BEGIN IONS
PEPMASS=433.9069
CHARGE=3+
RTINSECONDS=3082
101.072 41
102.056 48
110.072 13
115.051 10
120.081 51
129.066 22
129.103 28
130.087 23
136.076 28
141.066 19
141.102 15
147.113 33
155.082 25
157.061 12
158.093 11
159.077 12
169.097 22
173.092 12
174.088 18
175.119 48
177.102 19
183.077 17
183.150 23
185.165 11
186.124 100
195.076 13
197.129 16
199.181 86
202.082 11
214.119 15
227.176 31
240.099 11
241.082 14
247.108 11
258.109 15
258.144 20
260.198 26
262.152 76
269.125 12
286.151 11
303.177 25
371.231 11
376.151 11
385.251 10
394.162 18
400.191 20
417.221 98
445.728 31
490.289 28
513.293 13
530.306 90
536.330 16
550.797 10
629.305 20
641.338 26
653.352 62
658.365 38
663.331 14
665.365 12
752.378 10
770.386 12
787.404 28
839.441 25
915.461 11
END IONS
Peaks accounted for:
Imm-Q: 101.07
Imm-E: 102.06
y1-NH3: 158.09
y1: 175.12
a2: 199.18
b2: 227.18
y2-NH3: 286.15
y2: 303.18
y3-NH3: 400.19
y3: 417.22
y4: 530.31
y5-NH3: 641.34
y5: 658.37
y6-NH3: 770.39
y6: 787.40
y7: 915.46
Putative peptide: IIGTQEQLNQR
Conf.: near certain, 99%
Molecular formula: C54H94N18O19
Mass error: +3.5 ppm
Bond coverage: 8 of 10
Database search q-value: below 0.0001
From protein: Spectrin beta chain (Sptbn2, Q68FG2)
Residues: 929-939
Protein's organism: Mus musculus

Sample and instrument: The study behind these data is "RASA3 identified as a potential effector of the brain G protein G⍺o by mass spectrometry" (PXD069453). The analysed material came from Mus musculus. Recorded for this sample: material: whole brain lysate immunoprecipitate; treatment: anti-Gαo IP, GTPγS; dose: 100 µM nucleotide; extract: gel plug in-gel tryptic digest. Digested with trypsin. The experiment used Q Exactive Plus as its mass spectrometer.